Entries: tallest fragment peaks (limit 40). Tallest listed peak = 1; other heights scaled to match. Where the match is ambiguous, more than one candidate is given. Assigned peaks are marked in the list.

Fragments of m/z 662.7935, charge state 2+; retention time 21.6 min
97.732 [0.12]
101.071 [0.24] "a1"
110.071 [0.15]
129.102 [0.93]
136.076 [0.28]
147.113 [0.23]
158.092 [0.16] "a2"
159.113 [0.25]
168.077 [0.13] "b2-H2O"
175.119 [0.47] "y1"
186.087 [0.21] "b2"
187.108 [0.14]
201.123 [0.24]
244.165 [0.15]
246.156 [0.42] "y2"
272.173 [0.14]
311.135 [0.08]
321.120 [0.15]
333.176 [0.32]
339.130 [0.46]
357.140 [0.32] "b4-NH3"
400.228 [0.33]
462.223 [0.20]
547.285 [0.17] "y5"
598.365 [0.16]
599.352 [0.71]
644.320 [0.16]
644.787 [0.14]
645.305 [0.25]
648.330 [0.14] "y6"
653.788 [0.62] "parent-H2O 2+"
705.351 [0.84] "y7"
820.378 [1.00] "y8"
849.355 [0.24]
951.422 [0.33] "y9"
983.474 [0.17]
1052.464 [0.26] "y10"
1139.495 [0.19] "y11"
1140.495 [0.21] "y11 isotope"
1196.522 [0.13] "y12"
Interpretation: QGSTMDGTTAEAR
Assignment confidence: 99%
Calculated monoisotopic mass: 1323.5725 Da
Intensity explained: 49%
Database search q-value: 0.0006
Neutral mass: 1323.572 Da
Order not shown by the fragments: T9-E11

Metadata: Taxon: Mus musculus. Sample conditions: material: whole brain; genotype: wild type (Grb2 fl/fl control). Cleaved with trypsin. Instrument: Q Exactive Plus, HCD.